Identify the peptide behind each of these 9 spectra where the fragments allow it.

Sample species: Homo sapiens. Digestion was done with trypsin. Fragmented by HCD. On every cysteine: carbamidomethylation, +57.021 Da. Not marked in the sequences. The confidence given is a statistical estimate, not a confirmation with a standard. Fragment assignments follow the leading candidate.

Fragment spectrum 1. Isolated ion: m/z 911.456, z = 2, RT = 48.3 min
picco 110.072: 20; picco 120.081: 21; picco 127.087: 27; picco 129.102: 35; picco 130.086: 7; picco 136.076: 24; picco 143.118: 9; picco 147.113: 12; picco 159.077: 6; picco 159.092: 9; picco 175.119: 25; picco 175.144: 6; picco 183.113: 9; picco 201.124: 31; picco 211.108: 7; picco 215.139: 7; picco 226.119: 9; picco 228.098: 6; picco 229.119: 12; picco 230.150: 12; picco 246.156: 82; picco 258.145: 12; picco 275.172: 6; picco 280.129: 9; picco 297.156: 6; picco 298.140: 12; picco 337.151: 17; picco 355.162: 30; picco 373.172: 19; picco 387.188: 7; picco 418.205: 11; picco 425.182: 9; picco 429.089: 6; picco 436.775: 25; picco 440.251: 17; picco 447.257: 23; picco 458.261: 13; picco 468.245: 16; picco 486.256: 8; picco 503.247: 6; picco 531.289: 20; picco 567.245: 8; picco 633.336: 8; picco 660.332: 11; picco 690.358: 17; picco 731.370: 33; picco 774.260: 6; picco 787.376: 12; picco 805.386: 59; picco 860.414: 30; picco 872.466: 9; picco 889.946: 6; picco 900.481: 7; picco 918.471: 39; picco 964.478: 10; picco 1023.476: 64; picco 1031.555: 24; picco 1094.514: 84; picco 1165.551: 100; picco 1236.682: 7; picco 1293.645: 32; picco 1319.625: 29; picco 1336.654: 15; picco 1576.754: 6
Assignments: 1165.55: y(11); 1094.51: y(10); 246.16: y(2); 1023.48: y(9); 731.37: y(7); 201.12: a(2); 355.16: b(4)-H2O; 860.41: y(8); 1319.63: y(12)-NH3; 175.12: y(1); 136.08: immonium Y; 531.29: y(5); 373.17: b(4); 468.25: b(5)-H2O; 1336.65: y(12); 458.26: a(5); 229.12: b(2); 258.15: internal SGI; 298.14: b(3)-H2O; 660.33: y(6); 418.21: y(4); 486.26: b(5); 211.11: b(2)-H2O; 1576.75: b(15)
Best candidate: EVSGIK[Carbamyl]AAYEAELGDAR (confident, 99%)
Modified residues: carbamylation on K6
Matched intensity: 55%
Source protein: Prelamin-A/C (LMNA, P02545)

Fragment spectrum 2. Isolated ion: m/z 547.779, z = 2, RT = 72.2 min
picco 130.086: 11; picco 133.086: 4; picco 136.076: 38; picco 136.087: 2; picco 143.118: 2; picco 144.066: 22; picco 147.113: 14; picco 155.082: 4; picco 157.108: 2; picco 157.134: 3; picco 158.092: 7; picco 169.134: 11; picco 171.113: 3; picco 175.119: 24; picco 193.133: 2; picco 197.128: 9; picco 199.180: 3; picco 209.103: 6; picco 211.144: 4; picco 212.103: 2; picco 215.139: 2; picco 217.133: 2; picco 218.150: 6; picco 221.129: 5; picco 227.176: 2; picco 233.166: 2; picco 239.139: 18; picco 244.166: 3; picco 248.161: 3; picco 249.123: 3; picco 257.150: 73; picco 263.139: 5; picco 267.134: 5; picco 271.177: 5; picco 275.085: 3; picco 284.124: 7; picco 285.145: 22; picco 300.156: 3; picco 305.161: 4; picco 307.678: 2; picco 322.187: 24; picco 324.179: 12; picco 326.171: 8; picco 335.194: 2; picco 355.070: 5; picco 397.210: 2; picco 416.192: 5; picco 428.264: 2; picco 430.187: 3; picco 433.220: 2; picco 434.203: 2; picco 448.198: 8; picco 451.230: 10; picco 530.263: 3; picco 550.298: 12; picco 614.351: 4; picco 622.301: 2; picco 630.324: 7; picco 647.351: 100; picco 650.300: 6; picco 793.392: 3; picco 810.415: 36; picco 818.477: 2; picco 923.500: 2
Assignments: 647.35: y(5); 257.15: a(2); 136.08: immonium Y; 810.42: y(6); 175.12: y(1); 322.19: y(2); 144.07: a(1); 285.15: b(2); 324.18: y(5)(2+); 550.30: y(4); 169.13: internal PV-CO; 451.23: y(3); 197.13: internal PV; 326.17: internal PVE; 158.09: y(1)-NH3; 630.32: y(5)-NH3; 267.13: b(2)-H2O; 305.16: y(2)-NH3; 793.39: y(6)-NH3; 923.50: y(7); 434.20: y(3)-NH3; 433.22: y(3)-H2O; 157.11: y(1)-H2O
Best candidate: [Acetyl]-ELYPVEFR (confident, 99%)
Modified residues: acetylation on the N-terminus
Matched intensity: 71%
Source protein: Sigma intracellular receptor 2 (TMEM97, Q5BJF2)

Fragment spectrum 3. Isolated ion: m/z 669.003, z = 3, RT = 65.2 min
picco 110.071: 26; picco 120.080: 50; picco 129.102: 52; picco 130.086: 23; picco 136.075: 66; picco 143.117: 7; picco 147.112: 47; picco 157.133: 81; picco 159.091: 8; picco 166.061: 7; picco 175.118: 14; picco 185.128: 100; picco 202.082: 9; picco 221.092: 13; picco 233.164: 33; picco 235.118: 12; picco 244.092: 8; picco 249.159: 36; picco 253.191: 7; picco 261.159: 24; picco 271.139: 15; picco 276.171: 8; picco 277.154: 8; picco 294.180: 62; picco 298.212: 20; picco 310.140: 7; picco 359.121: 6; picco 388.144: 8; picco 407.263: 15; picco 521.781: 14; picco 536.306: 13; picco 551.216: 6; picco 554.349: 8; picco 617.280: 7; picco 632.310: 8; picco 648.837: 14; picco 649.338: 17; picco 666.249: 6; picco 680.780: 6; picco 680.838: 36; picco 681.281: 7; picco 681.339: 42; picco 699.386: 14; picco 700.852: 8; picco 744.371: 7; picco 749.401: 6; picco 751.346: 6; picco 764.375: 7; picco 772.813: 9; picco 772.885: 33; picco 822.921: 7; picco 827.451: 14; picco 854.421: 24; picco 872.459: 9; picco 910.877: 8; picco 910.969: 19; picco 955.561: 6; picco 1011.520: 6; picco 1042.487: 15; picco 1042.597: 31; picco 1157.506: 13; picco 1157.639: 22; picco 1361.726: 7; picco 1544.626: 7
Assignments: 185.13: b(2); 157.13: a(2); 136.08: immonium Y; 294.18: y(2); 129.10: y(1)-H2O; 120.08: immonium F; 147.11: y(1); 233.16: internal IF-CO; 261.16: internal IF; 130.09: y(1)-NH3; 298.21: b(3); 407.26: y(3); 521.78: y(8)(2+); 536.31: y(4); 221.09: internal YG; 202.08: internal NS; 244.09: internal EN; 276.17: y(2)-H2O; 277.15: y(2)-NH3; 359.12: internal N[Deamidated]EN
Best candidate: IALYGSN[Deamidated]ENSKQYEIFK (possible, 50%); or IALYGSNEN[Deamidated]SKQYEIFK (possible, 45%)
Source protein: Pancreatic lipase-related protein 2 (PNLIPRP2, P54317)

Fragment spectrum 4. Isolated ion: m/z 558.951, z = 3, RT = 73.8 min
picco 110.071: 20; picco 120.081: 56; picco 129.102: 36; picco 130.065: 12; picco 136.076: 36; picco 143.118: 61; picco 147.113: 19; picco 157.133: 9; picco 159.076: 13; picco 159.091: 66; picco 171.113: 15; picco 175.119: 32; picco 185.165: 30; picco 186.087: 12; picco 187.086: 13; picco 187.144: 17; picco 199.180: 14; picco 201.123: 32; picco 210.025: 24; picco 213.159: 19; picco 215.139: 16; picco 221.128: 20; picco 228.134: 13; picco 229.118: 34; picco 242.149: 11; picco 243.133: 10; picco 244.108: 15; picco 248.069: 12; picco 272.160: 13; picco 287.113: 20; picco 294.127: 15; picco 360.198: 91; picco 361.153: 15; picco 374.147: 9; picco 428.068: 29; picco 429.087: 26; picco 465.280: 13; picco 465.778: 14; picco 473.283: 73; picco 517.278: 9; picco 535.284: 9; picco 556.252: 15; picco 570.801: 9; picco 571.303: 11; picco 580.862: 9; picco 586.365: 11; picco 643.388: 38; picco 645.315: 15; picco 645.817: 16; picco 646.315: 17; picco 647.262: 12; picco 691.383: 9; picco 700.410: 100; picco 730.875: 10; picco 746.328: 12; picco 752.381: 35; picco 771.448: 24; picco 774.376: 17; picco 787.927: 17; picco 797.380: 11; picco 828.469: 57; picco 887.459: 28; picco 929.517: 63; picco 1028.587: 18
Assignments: 700.41: y(7); 360.20: y(3); 473.28: y(4); 159.09: immonium W; 929.52: y(10); 143.12: internal GL-CO; 828.47: y(9); 643.39: y(6); 175.12: y(1); 201.12: internal VT; 185.17: internal LV-CO; 771.45: y(8); 287.11: b(2); 213.16: internal LV; 1028.59: y(11); 361.15: internal SCL; 171.11: internal GL; 159.08: internal TG; 228.13: internal GGL; 647.26: b(5); 248.07: internal SC; 746.33: b(6); 186.09: internal GQ; 586.37: y(5); 374.15: b(3)
Best candidate: [Carbamyl]-GWSCLVTGAGGLLGQR (confident, 99%)
Modified residues: carbamylation on the N-terminus
Matched intensity: 54%
Source protein: 3 beta-hydroxysteroid dehydrogenase/Delta 5-->4-isomerase type 2 (HSD3B2, P26439)

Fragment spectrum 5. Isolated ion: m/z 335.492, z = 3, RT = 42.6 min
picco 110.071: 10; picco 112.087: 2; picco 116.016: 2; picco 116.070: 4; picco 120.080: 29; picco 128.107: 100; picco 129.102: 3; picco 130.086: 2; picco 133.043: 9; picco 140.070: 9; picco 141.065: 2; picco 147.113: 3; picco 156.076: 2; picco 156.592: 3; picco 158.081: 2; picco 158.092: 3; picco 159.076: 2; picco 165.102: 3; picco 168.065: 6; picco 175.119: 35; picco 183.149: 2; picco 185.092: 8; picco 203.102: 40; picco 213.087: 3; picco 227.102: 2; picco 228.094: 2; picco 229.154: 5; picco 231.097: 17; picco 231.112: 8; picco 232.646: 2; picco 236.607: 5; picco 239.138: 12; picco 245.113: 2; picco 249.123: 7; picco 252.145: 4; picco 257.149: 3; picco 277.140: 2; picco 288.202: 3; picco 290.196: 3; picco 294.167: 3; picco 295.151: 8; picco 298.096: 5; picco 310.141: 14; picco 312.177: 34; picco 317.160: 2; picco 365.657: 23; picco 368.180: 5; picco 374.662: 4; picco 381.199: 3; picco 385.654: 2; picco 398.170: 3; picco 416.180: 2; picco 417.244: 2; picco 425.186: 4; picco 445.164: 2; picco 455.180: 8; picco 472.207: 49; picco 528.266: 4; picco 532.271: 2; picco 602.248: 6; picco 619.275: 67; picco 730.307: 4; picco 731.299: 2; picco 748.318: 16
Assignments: 128.11: a(1); 619.28: y(4); 472.21: y(3); 203.10: internal TE-CO; 175.12: y(1); 312.18: y(2); 120.08: immonium F; 365.66: y(5)-H2O(2+); 231.10: internal TE; 748.32: y(5); 310.14: y(4)(2+); 239.14: b(2)-H2O; 110.07: immonium H; 133.04: immonium C(cam); 455.18: y(3)-NH3; 295.15: y(2)-NH3; 602.25: y(4)-NH3; 368.18: b(3)-H2O; 236.61: y(3)(2+); 298.10: internal CH; 229.15: a(2); 374.66: y(5)(2+); 730.31: y(5)-H2O; 425.19: y(6)(2+); 213.09: internal TE-H2O; 257.15: b(2); 156.59: y(2)(2+); 158.09: y(1)-NH3; 294.17: y(2)-H2O; 112.09: immonium R-NH3; 416.18: y(6)-H2O(2+); 228.09: y(3)-NH3(2+); 445.16: internal FCH
Best candidate: [Acetyl]-ITEFCHR (confident, 99%)
Modified residues: acetylation on the N-terminus
Matched intensity: 84%
Source protein: Protein disulfide-isomerase (P4HB, P07237)

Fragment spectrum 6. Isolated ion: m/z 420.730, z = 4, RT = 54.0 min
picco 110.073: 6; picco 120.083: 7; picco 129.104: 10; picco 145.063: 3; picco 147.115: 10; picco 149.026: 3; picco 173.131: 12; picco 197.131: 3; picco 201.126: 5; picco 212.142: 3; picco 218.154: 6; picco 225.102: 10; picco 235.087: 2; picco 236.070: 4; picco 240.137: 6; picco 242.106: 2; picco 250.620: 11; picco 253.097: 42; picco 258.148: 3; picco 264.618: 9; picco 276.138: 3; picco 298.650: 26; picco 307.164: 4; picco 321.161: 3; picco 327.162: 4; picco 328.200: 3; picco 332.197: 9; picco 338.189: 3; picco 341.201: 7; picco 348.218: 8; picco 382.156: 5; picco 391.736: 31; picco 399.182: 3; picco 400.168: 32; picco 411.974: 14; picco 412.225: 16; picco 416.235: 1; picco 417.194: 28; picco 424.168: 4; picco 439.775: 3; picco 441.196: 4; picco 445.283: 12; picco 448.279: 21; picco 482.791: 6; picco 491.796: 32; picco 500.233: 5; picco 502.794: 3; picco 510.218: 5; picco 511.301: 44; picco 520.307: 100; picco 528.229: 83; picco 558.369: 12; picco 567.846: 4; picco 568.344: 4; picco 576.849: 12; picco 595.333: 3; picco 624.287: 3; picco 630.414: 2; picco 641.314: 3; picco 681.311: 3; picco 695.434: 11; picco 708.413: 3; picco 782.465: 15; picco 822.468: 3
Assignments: 520.31: y(10)(2+); 528.23: b(4); 511.30: y(10)-H2O(2+); 253.10: b(2); 400.17: b(3); 491.80: y(9)(2+); 391.74: y(7)(2+); 448.28: y(8)(2+); 782.47: y(7); 558.37: y(5); 576.85: y(11)(2+); 445.28: y(4); 695.43: y(6); 147.12: y(1); 225.10: a(2); 129.10: y(1)-H2O; 332.20: y(3); 264.62: b(4)(2+); 348.22: y(6)(2+); 120.08: immonium F; 218.15: y(2); 110.07: immonium H; 240.14: internal LGS-H2O; 482.79: y(9)-H2O(2+); 382.16: b(3)-H2O; 510.22: b(4)-H2O; 201.13: y(2)-NH3; 500.23: a(4); 568.34: y(11)-H2O(2+) 13C; 567.85: y(11)-H2O(2+); 321.16: b(5)(2+); 338.19: internal LSH; 624.29: b(5)-NH3; 328.20: y(9)(3+); 641.31: b(5); 681.31: b(6)-NH3; 258.15: internal LGS; 276.14: internal FQ; 145.06: internal GS; 235.09: b(2)-H2O; 416.24: precursor-H2O(4+)
Best candidate: DHFQLGSLSHLLNAK (confident, 99%)
Modified residues: none
Matched intensity: 78%
Source protein: AP-3 complex subunit beta-2 (AP3B2, Q13367)

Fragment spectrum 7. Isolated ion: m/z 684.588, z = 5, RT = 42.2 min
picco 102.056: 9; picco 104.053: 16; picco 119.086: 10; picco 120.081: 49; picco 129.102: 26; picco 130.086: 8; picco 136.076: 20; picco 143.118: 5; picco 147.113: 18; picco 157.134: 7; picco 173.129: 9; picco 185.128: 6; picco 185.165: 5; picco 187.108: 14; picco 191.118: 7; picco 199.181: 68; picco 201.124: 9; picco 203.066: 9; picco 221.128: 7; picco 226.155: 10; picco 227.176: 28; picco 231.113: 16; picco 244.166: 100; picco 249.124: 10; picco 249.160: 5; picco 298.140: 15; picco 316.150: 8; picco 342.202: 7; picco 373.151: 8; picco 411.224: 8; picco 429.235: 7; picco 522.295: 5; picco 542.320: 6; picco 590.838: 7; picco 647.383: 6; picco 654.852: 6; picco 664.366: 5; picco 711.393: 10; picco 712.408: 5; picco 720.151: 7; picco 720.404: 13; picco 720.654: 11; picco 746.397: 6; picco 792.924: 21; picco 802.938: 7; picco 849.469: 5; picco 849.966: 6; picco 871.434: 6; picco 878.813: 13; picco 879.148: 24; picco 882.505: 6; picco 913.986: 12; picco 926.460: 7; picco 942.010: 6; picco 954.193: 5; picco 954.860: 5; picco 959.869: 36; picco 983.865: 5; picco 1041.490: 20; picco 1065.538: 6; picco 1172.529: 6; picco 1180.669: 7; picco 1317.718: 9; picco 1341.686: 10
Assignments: 244.17: y(2); 199.18: a(2); 120.08: immonium F; 959.87: y(25)(3+); 227.18: b(2); 129.10: y(1)-H2O; 792.92: y(13)(2+); 136.08: immonium Y; 147.11: y(1); 231.11: internal TF-H2O; 298.14: internal LDS-H2O; 226.16: y(2)-H2O; 711.39: y(12)(2+); 249.12: internal TF; 201.12: internal SL; 203.07: internal DS; 173.13: internal SL-CO; 130.09: y(1)-NH3; 316.15: internal LDS; 411.22: b(4)-H2O; 429.24: b(4); 221.13: internal TF-CO; 157.13: internal AI-CO; 342.20: b(3); 849.97: y(14)(2+) 13C; 185.13: internal AI; 542.32: b(5); 942.01: y(16)(2+); 654.85: y(11)(2+); 712.41: b(13)(2+); 849.47: y(14)(2+)
Best candidate: LLDSLPSDTRLVLLNAIYLSAKWKTTFDPK (probable, 90%)
Modified residues: none
Matched intensity: 65%
Source protein: Plasma protease C1 inhibitor (SERPING1, P05155)

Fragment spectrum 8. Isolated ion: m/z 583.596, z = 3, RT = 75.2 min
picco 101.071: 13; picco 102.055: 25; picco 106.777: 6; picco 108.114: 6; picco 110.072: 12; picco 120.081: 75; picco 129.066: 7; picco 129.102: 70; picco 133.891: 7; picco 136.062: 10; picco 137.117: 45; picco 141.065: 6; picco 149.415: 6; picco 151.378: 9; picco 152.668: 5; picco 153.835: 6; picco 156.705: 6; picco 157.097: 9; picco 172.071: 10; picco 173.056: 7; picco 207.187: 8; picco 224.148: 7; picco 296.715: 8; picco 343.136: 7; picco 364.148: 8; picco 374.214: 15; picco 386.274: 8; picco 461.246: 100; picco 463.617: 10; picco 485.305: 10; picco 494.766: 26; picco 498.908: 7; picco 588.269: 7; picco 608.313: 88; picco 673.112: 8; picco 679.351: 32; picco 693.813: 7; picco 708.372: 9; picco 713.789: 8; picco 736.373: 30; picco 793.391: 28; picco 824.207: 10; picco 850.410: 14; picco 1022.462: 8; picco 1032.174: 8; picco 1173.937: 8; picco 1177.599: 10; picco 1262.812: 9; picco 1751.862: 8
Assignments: 461.25: y(4); 608.31: y(5); 120.08: immonium F; 129.10: a(2); 679.35: y(6); 736.37: y(7); 793.39: y(8); 374.21: y(3); 850.41: y(9); 101.07: immonium Q; 172.07: internal GN; 157.10: b(2); 1022.46: y(11); 343.14: internal GGNN; 173.06: internal GN[Deamidated]; 129.07: internal GA
Best candidate: GVGGNNGGNGN[Deamidated]GGGAFSQAR (likely, 70%); or GVGGNN[Deamidated]GGNGNGGGAFSQAR (unlikely, 10%); or GVGGNNGGN[Deamidated]GNGGGAFSQAR (unlikely, 10%)
Source protein: Transcription factor Sp1 (SP1, P08047)

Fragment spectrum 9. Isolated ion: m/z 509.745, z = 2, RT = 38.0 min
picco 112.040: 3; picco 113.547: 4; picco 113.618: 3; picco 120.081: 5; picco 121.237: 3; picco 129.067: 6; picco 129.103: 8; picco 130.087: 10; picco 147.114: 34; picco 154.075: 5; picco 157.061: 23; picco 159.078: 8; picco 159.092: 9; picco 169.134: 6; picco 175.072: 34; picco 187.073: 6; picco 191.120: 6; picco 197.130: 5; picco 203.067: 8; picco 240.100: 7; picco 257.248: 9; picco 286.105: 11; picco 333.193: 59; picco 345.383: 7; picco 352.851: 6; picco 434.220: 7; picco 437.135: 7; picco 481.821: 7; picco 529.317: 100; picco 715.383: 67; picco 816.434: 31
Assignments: 529.32: y(4); 715.38: y(6); 333.19: y(2); 175.07: a(2); 147.11: y(1); 816.43: y(7); 286.11: b(3)-H2O; 130.09: y(1)-NH3; 159.09: immonium W; 159.08: internal TG; 203.07: b(2); 129.10: y(1)-H2O; 187.07: internal GE; 169.13: internal PV-CO; 197.13: internal PV
Best candidate: N[Deamidated]STGEPVWK (confident, 99%)
Modified residues: deamidation on N1
Matched intensity: 79%
Source protein: Sec1 family domain-containing protein 1 (SCFD1, Q8WVM8)